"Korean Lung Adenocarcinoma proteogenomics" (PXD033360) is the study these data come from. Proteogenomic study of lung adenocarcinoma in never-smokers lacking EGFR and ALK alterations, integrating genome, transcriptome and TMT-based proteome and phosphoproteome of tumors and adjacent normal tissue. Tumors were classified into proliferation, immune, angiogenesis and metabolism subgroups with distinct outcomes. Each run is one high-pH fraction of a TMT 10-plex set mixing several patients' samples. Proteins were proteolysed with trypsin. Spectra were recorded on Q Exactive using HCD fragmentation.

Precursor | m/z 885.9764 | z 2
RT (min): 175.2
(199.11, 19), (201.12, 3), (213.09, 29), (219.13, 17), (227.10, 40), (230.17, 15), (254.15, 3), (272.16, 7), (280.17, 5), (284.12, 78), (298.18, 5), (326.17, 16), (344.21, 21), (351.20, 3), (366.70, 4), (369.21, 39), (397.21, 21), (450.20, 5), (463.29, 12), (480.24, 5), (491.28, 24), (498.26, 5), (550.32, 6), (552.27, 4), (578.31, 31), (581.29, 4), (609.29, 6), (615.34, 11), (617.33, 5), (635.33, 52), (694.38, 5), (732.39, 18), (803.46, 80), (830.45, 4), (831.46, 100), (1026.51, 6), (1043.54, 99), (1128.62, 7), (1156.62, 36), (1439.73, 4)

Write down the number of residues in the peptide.
Number of residues: 15.

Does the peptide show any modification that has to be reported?
Yes, it is modified: a TMT 6/10/11-plex tag on the N-terminus.

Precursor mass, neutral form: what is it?
Using (m/z − 1.00728) × 2, the mass is 1769.938 Da.

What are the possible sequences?
(tmt)-NFSGPVPDLPEGITV
Certainty: 0.99

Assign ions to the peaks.
| m/z | ion |
|---|---|
| 199.11 | PE-CO internal |
| 201.12 | y2-H2O+ |
| 213.09 | PD internal |
| 219.13 | y2+ |
| 227.10 | PE internal |
| 230.17 | cleaved tag |
| 254.15 | GPV internal |
| 272.16 | GIT internal |
| 284.12 | PEG internal |
| 326.17 | PDL internal |
| 344.21 | b1+ |
| 351.20 | GPVP internal |
| 397.21 | LPEG internal |
| 463.29 | a2+ |
| 491.28 | b2+ |
| 498.26 | PEGIT internal |
| 550.32 | a3+ |
| 552.27 | PDLPE internal |
| 578.31 | b3+ |
| 609.29 | PDLPEG internal |
| 615.34 | y6+ |
| 617.33 | b4-H2O+ |
| 635.33 | b4+ |
| 732.39 | b5+ |
| 803.46 | a6+ |
| 831.46 | b6+ |
| 1026.51 | b8-NH3+ |
| 1043.54 | b8+ |
| 1128.62 | a9+ |
| 1156.62 | b9+ |
| 1439.73 | b12+ |